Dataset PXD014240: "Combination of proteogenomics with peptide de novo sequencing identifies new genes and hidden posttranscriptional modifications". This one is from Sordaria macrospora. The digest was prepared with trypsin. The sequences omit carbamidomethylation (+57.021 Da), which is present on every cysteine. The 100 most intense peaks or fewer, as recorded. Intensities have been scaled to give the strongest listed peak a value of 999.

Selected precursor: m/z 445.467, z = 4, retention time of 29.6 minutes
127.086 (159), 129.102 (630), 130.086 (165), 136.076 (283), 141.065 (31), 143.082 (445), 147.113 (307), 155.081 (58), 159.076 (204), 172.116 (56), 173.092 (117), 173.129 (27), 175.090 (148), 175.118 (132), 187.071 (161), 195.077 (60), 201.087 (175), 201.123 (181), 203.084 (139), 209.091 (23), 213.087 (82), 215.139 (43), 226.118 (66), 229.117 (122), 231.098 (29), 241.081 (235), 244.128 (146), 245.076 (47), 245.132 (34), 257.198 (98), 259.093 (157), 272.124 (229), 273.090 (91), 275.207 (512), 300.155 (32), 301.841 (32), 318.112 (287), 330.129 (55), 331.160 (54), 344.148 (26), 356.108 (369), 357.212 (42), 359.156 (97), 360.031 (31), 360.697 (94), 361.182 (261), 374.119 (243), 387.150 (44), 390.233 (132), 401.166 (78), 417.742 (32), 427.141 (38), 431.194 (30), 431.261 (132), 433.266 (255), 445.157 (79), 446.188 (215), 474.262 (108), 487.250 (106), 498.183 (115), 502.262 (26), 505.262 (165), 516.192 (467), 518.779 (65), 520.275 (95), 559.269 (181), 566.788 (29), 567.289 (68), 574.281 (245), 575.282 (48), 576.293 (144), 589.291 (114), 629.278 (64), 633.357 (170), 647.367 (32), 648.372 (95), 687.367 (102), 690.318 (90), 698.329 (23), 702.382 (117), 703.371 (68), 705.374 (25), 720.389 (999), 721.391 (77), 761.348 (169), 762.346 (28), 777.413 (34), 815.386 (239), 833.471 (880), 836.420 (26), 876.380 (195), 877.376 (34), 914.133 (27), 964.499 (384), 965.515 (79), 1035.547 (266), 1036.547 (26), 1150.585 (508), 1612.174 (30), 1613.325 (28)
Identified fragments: 129.102: y1-H2O, 130.086: y1-NH3, 143.082: b2, 147.113: y1, 159.076: int. DA-CO, 173.092: int. AE-CO, 173.129: int. IS-CO, 175.090: int. AM-CO, 187.071: int. DA, 201.087: int. AE, 201.123: int. IS, 203.084: int. AM, 229.117: int. DL, 231.098: int. EE-CO, 241.081: int. EE-H2O, 244.128: a3, 245.076: int. ED, 245.132: int. MI, 257.198: y2-H2O, 259.093: int. EE, 272.124: b3, 275.207: y2, 300.155: int. LDA, 318.112: int. DAM, 330.129: int. AEE, 331.160: int. SKD, 356.108: int. EED-H2O, 359.156: int. KDD, 360.697: y6 2+, 374.119: int. EED, 390.233: y3, 401.166: b4, 431.194: int. LDAM, 445.157: int. AEED, 446.188: int. SKDD, 487.250: y4-H2O, 498.183: b5-H2O, 505.262: y4, 516.192: b5, 566.788: y10-H2O 2+, 629.278: b6, 633.357: y5, 702.382: y6-H2O, 703.371: y6-NH3, 720.389: y6, 721.391: y6 isotope, 833.471: y7, 964.499: y8, 1035.547: y9, 1036.547: y9 isotope, 1150.585: y10
Rank 1: AAEEDLDAMISKDDKK
Est. probability: 99%
Modified residues: none
Formula: C73H123N19O30S
Theoretical neutral mass: 1777.8404 Da
Explained intensity: 71%
Bonds covered: 14 of 15
Protein: FK506-binding protein (SMACR_02962, A0A8S9A086)
Protein positions: 281-296
Order not fixed by the main ion series: none